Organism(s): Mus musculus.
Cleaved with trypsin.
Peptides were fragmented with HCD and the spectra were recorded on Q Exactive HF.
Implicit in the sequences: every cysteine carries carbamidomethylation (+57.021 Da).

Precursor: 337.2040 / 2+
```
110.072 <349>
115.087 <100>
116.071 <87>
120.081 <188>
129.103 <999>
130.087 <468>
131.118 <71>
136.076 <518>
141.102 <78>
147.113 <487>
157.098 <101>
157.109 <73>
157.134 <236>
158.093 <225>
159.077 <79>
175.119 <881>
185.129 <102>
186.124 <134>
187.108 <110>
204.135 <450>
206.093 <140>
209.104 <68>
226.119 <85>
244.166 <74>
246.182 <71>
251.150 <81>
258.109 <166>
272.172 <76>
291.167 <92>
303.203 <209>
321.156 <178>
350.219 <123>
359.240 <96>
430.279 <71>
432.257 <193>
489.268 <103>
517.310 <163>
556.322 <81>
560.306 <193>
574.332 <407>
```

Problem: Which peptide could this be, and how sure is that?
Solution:
1. VGSAALR - 0.99

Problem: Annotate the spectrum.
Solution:
| m/z | ion |
|---|---|
| 129.103 | a2 |
| 157.098 | b2 |
| 157.109 | y1-H2O |
| 158.093 | y1-NH3 |
| 175.119 | y1 |
| 226.119 | b3-H2O |
| 359.240 | y3 |
| 430.279 | y4 |
| 517.310 | y5 |
| 556.322 | y6-H2O |
| 574.332 | y6 |

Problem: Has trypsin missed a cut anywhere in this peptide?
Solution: No missed cleavages.

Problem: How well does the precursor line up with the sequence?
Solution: The error is +2.3 ppm relative to the theoretical m/z of 337.2032.

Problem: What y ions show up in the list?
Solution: y1, y3, y4, y5 and y6.

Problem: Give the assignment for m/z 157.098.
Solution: The peak at m/z 157.098 is the ion b2, which here means the first 2 residues (VG), charge 1+.